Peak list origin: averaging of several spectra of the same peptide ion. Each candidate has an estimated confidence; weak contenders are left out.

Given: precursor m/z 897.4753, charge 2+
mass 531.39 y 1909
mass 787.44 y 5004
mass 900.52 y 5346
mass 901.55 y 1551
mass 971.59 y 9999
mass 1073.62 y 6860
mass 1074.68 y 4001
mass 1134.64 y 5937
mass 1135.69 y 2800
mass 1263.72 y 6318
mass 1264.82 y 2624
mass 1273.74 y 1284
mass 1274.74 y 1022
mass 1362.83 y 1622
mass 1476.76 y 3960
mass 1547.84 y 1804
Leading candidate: VFAGGVEYAITPEIATR, very strong, 99%
Molecular formula: C82H128N20O25
Theoretical neutral mass: 1792.9359 Da
Bonds covered: 8 of 16
Protein match: Outer membrane protein A (ompA, P0A910)
Interpreted peaks: 531.39 -> b_6, 787.44 -> y_7, 900.52 -> y_8, 901.55 -> y_8 iso1, 971.59 -> y_9, 1134.64 -> y_10, 1135.69 -> y_10 iso1, 1263.72 -> y_11, 1264.82 -> y_11 iso1, 1362.83 -> y_12, 1476.76 -> y_14, 1547.84 -> y_15

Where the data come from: Species: Escherichia coli. The technique used to fragment the peptides was HCD. MS2 resolution: low (0.5 m/z tolerance).